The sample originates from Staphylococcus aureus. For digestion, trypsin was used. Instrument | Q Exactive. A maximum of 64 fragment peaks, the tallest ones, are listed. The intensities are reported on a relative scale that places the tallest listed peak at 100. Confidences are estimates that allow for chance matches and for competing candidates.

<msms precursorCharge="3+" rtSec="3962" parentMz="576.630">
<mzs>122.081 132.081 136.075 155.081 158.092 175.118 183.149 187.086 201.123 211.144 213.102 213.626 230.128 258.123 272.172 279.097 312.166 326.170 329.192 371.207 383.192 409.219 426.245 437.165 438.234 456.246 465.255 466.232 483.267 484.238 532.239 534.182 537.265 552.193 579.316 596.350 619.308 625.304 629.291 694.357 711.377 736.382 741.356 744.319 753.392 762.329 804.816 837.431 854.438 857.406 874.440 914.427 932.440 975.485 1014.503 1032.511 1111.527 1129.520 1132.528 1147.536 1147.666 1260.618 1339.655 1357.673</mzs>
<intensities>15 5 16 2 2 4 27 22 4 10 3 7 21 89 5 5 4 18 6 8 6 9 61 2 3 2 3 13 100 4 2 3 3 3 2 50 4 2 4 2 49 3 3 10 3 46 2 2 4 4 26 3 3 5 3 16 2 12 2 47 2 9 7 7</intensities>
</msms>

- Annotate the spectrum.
  136.075	immonium Y
155.081	int. GP
158.092	y1-NH3
175.118	y1
183.149	int. IP-CO
211.144	int. IP
213.626	y4²⁺
230.128	a2
258.123	b2
272.172	y2
279.097	int. YD
312.166	y3-NH3
326.170	int. PID
329.192	y3
371.207	b3
383.192	int. PIDG
409.219	y4-NH3
426.245	y4
437.165	int. DGTY
483.267	y5
484.238	int. PIDGT
596.350	y6
694.357	y7-NH3
711.377	y7
753.392	b7
854.438	b8
857.406	y8-NH3
874.440	y8
975.485	y9
1014.503	y10-H2O
1032.511	y10
1129.520	y11-H2O
1132.528	b10
1147.536	y11
1260.618	y12
1339.655	y13-H2O
1357.673	y13

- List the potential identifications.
  AWIPIDGTYDLGPGPR
Estimated confidence: high, 99%
Runners-up: none

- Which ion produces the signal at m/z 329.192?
  You are looking at y3 at m/z 329.192, which corresponds to the last 3 residues (GPR), charge 1+.

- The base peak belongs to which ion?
  Ion y5 is the peak at m/z 483.267: the last 5 residues (GPGPR), charge 1+.

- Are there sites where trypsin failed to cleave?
  Missed sites: 0.